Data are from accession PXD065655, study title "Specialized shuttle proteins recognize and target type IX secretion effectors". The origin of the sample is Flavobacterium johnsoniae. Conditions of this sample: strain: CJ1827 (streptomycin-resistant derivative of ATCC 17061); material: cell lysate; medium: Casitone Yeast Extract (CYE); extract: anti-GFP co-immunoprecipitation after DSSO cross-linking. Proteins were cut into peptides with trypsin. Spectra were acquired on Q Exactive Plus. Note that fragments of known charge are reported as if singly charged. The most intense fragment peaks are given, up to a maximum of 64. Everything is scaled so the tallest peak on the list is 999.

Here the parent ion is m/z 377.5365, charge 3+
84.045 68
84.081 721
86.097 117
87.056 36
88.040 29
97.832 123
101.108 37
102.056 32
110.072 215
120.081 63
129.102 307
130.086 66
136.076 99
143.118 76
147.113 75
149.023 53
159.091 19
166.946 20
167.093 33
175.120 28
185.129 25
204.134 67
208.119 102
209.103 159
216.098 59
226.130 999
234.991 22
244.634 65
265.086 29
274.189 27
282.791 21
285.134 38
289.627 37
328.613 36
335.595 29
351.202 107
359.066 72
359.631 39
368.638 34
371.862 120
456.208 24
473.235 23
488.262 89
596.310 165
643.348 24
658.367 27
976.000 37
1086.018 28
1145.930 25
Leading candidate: KTNEAVHFGK, 99%
Calculated mass: 1129.5880 Da; Bond coverage: 5 of 9; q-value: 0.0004; Source protein: Glycosidase (SAMN05444388_101546, A0A1M5GSC5); Protein positions: 533-542; Precursor neutral mass: 1129.588 Da
Matched peaks:
84.045 68 imm(E-18)
84.081 721 imm(K-17)
86.097 117 ?
87.056 36 imm(N)
88.040 29 ?
97.832 123 ?
101.108 37 a1
102.056 32 imm(E)
110.072 215 imm(H)
120.081 63 imm(F)
129.102 307 y1-18
130.086 66 y1-17
136.076 99 ?
143.118 76 ?
147.113 75 y1
149.023 53 ?
159.091 19 ?
166.946 20 ?
167.093 33 ?
175.120 28 ?
185.129 25 ?
204.134 67 y2
208.119 102 ?
209.103 159 ?
216.098 59 ?
226.130 999 ?
234.991 22 ?
244.634 65 y4^2+
265.086 29 ?
274.189 27 ?
282.791 21 ?
285.134 38 ?
289.627 37 ?
328.613 36 ?
335.595 29 ?
351.202 107 y3
359.066 72 ?
359.631 39 ?
368.638 34 ?
371.862 120 precursor-17^3+
456.208 24 b4-17
473.235 23 b4
488.262 89 y4
596.310 165 ?
643.348 24 b6
658.367 27 y6
976.000 37 ?
1086.018 28 ?
1145.930 25 ?